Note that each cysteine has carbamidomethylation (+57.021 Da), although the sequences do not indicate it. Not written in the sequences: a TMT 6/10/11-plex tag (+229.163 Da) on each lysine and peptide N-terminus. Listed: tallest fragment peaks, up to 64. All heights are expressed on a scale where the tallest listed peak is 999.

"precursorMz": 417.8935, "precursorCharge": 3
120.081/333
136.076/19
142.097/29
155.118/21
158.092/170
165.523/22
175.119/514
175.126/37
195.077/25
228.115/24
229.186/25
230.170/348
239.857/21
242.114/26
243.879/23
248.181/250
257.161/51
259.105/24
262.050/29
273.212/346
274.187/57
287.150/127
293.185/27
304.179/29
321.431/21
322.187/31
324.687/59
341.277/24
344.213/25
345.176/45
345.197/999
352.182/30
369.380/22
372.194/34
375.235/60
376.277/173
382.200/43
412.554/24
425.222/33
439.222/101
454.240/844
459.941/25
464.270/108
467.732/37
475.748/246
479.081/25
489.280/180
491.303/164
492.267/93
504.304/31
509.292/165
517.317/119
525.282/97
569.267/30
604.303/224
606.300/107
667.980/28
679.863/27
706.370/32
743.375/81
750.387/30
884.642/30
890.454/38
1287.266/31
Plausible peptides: {"DFRDNTVR": "99%"}
Calculated monoisotopic mass: 1250.6570 Da
Error: +1.3 ppm
Matched intensity: 62%
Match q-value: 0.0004
Source protein: F-box only protein 7 (FBXO7, Q9Y3I1)
Location: 379-386
Stretches of unproven order: none
Annotated peaks:
- 175.119: y1
- 274.187: y2
- 375.235: y3
- 489.280: y4
- 604.303: y5
- 454.240: y7^2
- 345.197: b1
- 492.267: b2
- 324.687: b3^2
- 382.200: b4^2
- 439.222: b5^2
- 158.092: y1-NH3
- 257.161: y2-NH3
- 743.375: y6-NH3
- 372.194: y6-NH3^2
- 890.454: y7-NH3
- 464.270: a2
- 304.179: internal FR
- 120.081: immonium F
- 230.170: whole tag

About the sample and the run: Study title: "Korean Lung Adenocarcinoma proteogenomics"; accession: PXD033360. Species sampled: Homo sapiens. The sample: material: lung tissue; clinical group: never-smoker lung adenocarcinoma without EGFR or ALK alteration; extract: tryptic peptides, high-pH reversed-phase fraction, global proteome; fraction: 4. enzyme=trypsin. Spectra from Q Exactive, fragmentation method HCD.